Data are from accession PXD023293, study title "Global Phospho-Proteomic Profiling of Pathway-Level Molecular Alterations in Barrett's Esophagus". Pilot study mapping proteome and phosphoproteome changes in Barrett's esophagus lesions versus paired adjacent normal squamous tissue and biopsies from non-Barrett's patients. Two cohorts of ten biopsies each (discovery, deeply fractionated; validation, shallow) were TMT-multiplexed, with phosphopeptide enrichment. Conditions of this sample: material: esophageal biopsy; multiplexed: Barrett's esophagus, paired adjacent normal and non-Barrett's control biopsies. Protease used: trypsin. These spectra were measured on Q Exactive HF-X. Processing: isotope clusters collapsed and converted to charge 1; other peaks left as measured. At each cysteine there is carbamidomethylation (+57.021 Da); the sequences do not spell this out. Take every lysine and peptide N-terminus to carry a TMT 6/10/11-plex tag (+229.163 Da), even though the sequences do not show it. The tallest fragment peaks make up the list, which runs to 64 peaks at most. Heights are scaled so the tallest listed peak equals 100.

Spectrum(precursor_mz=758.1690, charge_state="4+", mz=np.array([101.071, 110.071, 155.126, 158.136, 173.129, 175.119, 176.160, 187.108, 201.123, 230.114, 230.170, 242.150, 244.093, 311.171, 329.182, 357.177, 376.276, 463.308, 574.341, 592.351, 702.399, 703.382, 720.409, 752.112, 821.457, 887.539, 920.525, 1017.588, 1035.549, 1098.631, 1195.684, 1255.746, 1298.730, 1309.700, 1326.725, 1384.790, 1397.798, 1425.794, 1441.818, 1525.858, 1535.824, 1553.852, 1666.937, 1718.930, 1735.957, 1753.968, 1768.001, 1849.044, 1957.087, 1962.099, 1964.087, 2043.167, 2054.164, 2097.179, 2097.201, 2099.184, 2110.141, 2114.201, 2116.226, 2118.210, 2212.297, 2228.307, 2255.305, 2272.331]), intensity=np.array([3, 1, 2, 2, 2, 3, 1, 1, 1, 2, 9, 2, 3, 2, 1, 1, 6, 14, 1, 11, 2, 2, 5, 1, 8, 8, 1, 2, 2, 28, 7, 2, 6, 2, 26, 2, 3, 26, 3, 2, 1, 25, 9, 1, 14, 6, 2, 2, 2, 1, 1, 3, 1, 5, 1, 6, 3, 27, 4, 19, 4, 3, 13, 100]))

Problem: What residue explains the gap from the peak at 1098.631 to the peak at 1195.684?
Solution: It works out to 97.053, which fits proline (P) (residue mass 97.053).

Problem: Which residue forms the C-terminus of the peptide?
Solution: K = lysine.

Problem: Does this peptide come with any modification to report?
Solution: No modifications to list.

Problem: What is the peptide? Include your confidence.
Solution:
  GNKEPNPMVQLSIQDVTQESK | 0.99

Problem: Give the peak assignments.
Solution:
mz,ion
376.276,y1 +K
463.308,y2 +S
592.351,y3 +E
720.409,y4 +Q
821.457,y5 +T
920.525,y6 +V
1035.549,y7 +D
887.539,b4
1098.631,b6 +PN
1195.684,b7 +P
1326.725,b8 +M
1425.794,b9 +V
1553.852,b10 +Q
1666.937,b11 +L
1753.968,b12 +S
2110.141,b15 +IQD
574.341,y3-H2O
702.399,y4-H2O
703.382,y4-NH3
1309.700,b8-NH3
1735.957,b12-H2O
1849.044,b13-H2O
1298.730,a8
1397.798,a9
1525.858,a10
173.129,internal-LS-CO
201.123,internal-LS
230.114,internal-TQ
242.150,internal-QL
244.093,internal-QD
311.171,internal-QLS-H2O
329.182,internal-QLS
357.177,internal-IQD
101.071,immonium Q
230.170,tag ion